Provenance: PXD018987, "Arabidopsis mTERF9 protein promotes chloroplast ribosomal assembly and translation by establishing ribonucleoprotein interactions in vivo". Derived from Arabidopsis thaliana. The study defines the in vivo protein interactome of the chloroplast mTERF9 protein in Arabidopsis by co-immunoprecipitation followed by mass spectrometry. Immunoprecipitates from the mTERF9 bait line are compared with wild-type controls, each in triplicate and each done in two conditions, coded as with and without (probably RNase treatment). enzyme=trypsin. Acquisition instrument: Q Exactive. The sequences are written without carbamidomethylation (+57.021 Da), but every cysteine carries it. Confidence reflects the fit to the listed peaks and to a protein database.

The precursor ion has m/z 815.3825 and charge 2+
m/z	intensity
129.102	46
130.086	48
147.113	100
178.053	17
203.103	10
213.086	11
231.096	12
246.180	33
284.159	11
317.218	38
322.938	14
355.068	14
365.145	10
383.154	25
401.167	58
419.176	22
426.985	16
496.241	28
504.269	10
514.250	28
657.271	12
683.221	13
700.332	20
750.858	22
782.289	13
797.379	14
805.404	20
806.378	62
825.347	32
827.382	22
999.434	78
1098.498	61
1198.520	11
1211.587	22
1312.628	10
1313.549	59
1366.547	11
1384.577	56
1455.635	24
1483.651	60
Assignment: ETSTIVGDGSTQDAVK, carrying a sodium ion in place of a proton (+21.982 Da) at an undetermined site
Confidence in the match: very likely
Could also be: none
Source protein: Chaperonin 60 subunit beta 1, chloroplastic (CPN60B1, P21240)
Location: 382-397
Species: Arabidopsis thaliana
Neutral mass: 1628.750 Da
Ion assignments:
m/z 147.113: y(1)
m/z 246.180: y(2)
m/z 317.218: y(3)
m/z 805.404: y(8)
m/z 999.434: y(10)
m/z 1098.498: y(11)
m/z 1211.587: y(12)
m/z 1312.628: y(13)
m/z 700.332: y(14) 2+
m/z 750.858: y(15) 2+
m/z 231.096: b(2)
m/z 419.176: b(4)
m/z 825.347: b(8)
m/z 1198.520: b(12)
m/z 1313.549: b(13)
m/z 1384.577: b(14)
m/z 1483.651: b(15)
m/z 129.102: y(1)-H2O
m/z 130.086: y(1)-NH3
m/z 213.086: b(2)-H2O
m/z 401.167: b(4)-H2O
m/z 514.250: b(5)-H2O
m/z 203.103: a(2)
m/z 806.378: prec-H2O 2+